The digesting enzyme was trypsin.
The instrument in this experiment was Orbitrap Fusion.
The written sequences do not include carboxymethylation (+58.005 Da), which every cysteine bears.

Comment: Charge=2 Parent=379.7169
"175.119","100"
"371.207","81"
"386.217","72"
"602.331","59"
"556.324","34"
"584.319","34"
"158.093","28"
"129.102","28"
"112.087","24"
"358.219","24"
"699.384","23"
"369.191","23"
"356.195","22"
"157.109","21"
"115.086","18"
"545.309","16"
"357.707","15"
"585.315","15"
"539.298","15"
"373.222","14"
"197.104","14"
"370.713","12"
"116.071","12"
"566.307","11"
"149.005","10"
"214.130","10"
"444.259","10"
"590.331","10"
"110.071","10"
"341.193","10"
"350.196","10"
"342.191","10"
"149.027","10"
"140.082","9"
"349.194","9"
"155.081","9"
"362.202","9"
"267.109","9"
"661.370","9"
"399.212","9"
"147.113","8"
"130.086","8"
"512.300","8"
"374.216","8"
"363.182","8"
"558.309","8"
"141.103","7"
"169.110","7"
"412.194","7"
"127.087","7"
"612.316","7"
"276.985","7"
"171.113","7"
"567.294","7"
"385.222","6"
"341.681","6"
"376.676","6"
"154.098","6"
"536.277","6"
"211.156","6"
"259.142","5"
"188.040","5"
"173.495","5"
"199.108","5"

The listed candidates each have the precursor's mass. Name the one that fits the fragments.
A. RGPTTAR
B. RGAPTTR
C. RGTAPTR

C. How many b and y ions match? 5 for A, 5 for B and 8 for C.

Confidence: 98%
Assigned peaks:
mz,ion
175.119,y1+
371.207,parent-NH3++
386.217,b4+
602.331,y6+
556.324,a6+
584.319,b6+
158.093,y1-NH3+
112.087,imm R-NH3
369.191,b4-NH3+
356.195,y3-NH3+
157.109,y1-H2O+
545.309,y5+
373.222,y3+
197.104,b2-NH3+
370.713,parent-H2O++
566.307,b6-H2O+
214.130,b2+
444.259,y4+
171.113,internal-PT-CO
567.294,b6-NH3+
259.142,y2-NH3+
199.108,internal-PT